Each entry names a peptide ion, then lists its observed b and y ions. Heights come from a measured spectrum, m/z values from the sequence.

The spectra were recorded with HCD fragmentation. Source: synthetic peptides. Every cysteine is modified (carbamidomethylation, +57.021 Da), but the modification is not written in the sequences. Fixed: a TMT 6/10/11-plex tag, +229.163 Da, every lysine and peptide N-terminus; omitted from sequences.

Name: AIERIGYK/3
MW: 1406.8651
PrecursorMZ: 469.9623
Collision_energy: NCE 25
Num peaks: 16
270.173 80 y2^2
298.684 70 y3^2
301.207 60 b1
350.221 480 b4^2
355.226 40 y4^2
376.276 999 y1
406.763 60 b5^2
414.291 200 b2
433.276 430 y5^2
435.274 60 b6^2
516.806 120 b7^2
539.339 220 y2
543.334 330 b3
554.340 100 y7^2
596.361 539 y3
709.445 300 y4

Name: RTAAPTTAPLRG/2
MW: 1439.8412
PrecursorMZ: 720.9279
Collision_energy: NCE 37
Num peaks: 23
232.140 90 y2
386.271 320 b1
414.250 60 b6^2
442.277 220 y4
464.774 250 b7^2
487.319 50 b2
500.293 350 b8^2
513.314 170 y5
548.819 130 b9^2
558.356 50 b3
605.361 110 b10^2
614.362 70 y6
629.393 170 b4
683.412 440 b11^2
715.410 60 y7
812.462 430 y8
827.494 60 b6
883.500 250 y9
928.541 230 b7
954.537 460 y10
999.578 629 b8
1055.584 999 y11
1209.715 140 b10

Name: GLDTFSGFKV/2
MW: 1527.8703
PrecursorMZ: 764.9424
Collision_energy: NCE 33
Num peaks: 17
287.192 180 b1
400.276 200 b2
475.344 190 y2
515.303 999 b3
616.350 150 b4
622.413 60 y3
679.434 150 y4
706.403 440 b9^2
763.419 130 b5
766.466 190 y5
850.451 60 b6
907.472 40 b7
913.534 70 y6
1014.582 290 y7
1054.541 60 b8
1129.609 60 y8
1242.693 20 y9

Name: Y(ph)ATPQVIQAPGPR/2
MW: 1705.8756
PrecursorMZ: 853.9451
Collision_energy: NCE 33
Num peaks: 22
175.119 70 y1
272.172 120 y2
329.193 30 y3
426.246 669 y4
473.200 549 b1
497.283 350 y5
531.806 20 y10^2
544.237 380 b2
625.342 250 y6
645.285 809 b3
738.426 330 y7
837.494 170 y8
870.396 250 b5
965.553 50 y9
969.464 270 b6
1062.605 999 y10
1082.548 200 b7
1163.653 210 y11
1210.607 200 b8
1234.690 250 y12
1281.644 250 b9
1435.718 20 b11

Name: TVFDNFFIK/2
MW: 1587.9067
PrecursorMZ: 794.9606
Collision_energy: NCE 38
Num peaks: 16
331.218 579 b1
376.276 999 y1
430.286 639 b2
489.360 420 y2
577.355 320 b3
636.428 310 y3
692.382 669 b4
783.497 150 y4
806.425 340 b5
897.540 380 y5
953.493 340 b6
1012.567 160 y6
1100.561 300 b7
1159.635 210 y7
1213.646 120 b8
1258.703 70 y8

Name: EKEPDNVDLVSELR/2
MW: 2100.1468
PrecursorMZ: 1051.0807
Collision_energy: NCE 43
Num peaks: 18
175.119 609 y1
288.203 649 y2
359.213 240 b1
417.246 50 y3
504.278 90 y4
603.346 70 y5
635.856 50 b7^2
693.369 999 b8^2
716.430 919 y6
749.911 150 b9^2
831.457 60 y7
845.513 250 b3
930.525 50 y8
1044.568 320 y9
1057.593 160 b5
1171.636 50 b6
1256.648 160 y11
1385.731 90 b8

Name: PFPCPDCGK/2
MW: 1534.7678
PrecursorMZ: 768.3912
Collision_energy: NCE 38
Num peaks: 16
327.223 70 b1
376.276 310 y1
403.207 60 y5^2
433.297 220 y2
474.291 979 b2
483.223 30 y6^2
531.749 40 y7^2
593.328 899 y3
708.355 90 y4
731.375 240 b4
805.408 999 y5
943.455 260 b6
965.438 200 y6
1062.491 939 y7
1103.485 30 b7
1209.559 110 y8

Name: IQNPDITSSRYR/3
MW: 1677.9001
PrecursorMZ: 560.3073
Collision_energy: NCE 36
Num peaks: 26
175.119 200 y1
247.645 10 y3^2
291.161 20 y4^2
334.677 40 y5^2
338.182 60 y2
343.254 170 b1
385.201 50 y6^2
441.743 999 y7^2
471.313 350 b2
494.283 10 y3
547.783 190 y9^2
581.315 30 y4
585.356 599 b3
604.805 60 y10^2
668.347 110 y5
668.834 140 y11^2
671.370 70 b10^2
682.409 30 b4
752.901 100 b11^2
769.395 180 y6
797.435 819 b5
882.479 100 y7
910.520 40 b6
997.506 30 y8
1094.559 70 y9
1208.602 20 y10

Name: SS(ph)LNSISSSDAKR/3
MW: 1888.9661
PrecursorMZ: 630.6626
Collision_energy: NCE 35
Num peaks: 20
175.119 360 y1
266.692 30 y2^2
302.211 999 y3^2
317.202 160 b1
359.724 60 y4^2
403.240 60 y5^2
446.756 60 y6^2
484.201 50 b2
490.272 80 y7^2
546.814 80 y8^2
590.330 130 y9^2
603.414 70 y3
647.352 120 y10^2
703.894 170 y11^2
711.328 60 b4
805.473 60 y5
858.435 60 b12^2
892.505 40 y6
979.537 140 y7
1092.621 30 y8